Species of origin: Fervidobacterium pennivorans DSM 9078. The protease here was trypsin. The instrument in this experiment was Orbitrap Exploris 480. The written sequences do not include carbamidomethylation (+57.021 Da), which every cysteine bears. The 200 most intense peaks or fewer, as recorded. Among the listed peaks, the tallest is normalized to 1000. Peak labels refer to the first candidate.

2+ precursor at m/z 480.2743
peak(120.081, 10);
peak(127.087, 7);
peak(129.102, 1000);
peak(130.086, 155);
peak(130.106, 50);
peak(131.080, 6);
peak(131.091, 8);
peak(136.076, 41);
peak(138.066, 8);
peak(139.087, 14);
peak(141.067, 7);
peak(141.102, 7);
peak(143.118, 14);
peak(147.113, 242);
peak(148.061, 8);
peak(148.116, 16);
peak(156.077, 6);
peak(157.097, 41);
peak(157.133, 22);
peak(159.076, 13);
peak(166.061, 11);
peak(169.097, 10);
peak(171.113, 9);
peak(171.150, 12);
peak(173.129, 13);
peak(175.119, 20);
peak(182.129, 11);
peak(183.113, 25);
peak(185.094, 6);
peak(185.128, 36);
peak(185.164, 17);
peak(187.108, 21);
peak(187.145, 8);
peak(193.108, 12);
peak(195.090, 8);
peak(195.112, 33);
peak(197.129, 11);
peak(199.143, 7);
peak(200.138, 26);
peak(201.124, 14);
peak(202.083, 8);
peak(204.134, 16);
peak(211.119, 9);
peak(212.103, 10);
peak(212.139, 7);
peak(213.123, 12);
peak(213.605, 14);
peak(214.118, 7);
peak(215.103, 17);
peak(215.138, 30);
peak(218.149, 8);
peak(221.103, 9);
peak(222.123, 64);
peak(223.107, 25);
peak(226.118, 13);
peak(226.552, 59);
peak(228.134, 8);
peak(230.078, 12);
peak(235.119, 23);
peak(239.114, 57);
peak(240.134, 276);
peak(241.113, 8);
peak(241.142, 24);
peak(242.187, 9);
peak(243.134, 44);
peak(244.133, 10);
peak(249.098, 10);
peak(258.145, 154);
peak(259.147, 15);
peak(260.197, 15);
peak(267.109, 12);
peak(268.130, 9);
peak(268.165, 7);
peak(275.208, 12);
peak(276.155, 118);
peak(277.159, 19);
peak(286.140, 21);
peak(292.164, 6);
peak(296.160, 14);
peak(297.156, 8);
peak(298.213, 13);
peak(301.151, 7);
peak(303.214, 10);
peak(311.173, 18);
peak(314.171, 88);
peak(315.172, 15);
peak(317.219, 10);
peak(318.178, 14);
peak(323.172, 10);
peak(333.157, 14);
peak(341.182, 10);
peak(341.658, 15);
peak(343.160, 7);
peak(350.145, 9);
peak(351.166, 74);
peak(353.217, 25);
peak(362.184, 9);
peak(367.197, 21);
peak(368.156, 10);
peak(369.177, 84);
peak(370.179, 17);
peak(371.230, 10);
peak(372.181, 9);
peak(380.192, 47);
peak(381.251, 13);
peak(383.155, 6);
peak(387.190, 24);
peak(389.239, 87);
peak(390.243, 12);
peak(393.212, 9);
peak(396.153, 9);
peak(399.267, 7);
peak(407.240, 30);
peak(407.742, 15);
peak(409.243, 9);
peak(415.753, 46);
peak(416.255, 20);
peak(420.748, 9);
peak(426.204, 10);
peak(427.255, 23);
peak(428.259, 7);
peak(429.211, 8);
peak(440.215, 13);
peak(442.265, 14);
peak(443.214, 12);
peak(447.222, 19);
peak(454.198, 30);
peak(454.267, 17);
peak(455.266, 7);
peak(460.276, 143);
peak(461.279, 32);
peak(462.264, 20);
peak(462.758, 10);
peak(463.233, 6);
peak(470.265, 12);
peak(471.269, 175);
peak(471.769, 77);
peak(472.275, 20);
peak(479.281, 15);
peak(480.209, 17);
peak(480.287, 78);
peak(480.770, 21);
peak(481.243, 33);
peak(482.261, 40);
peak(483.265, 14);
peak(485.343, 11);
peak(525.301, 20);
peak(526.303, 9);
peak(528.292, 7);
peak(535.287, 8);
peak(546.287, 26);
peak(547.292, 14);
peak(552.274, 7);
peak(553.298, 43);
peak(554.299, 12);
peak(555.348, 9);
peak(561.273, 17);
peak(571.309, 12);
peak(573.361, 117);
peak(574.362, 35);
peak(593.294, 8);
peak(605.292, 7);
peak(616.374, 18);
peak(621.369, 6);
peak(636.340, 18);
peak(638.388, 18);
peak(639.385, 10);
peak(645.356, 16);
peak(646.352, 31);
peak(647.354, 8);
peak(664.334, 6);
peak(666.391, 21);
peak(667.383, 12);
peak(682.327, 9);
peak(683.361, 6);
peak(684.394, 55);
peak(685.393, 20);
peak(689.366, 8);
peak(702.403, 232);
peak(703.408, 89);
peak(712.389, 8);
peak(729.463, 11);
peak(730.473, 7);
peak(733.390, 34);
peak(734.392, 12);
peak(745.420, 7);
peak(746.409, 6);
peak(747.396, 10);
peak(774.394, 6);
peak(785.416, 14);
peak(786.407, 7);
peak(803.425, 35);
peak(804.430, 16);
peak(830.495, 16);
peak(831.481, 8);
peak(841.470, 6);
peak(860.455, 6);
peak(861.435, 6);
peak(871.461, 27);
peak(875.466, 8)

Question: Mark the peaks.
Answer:
mz,ion
129.10,y1-H2O
240.13,b2-H2O
147.11,y1
702.40,y6
471.27,parent-H2O²⁺
130.09,y1-NH3
258.15,b2
460.28,y4
276.16,y2
573.36,y5
703.41,y6 isotope
389.24,y3
369.18,b3-H2O
471.77,parent-H2O²⁺ isotope
684.39,b6
130.11,y1-H2O isotope
415.75,y7²⁺
243.13,int EL
553.30,b5-H2O
482.26,b4-H2O
185.13,int LA
574.36,y5 isotope
461.28,y4 isotope
215.14,int EL-CO
407.24,y7-NH3²⁺
387.19,b3
427.26,int ELAL
157.13,int LA-CO
685.39,b6 isotope
416.26,y7²⁺ isotope
472.28,parent-H2O²⁺ 2nd isotope
277.16,y2 isotope
370.18,b3-H2O isotope
830.50,y7
148.12,y1 isotope
407.74,y7-NH3²⁺ isotope
259.15,b2 isotope
483.27,b4-H2O isotope
442.27,y4-H2O
298.21,int LAL
571.31,b5
554.30,b5-H2O isotope
390.24,y3 isotope
371.23,y3-H2O
555.35,y5-H2O
131.09,y1-NH3 isotope
428.26,int ELAL isotope

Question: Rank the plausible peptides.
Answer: EKELALEK [secure, 99%]
Probably co-isolated: VDVGGGGTVAK/2 at m/z 480.26, with b2 215.10, y2 218.15, b3 314.17, y3 317.22, y8 646.35, y9 745.42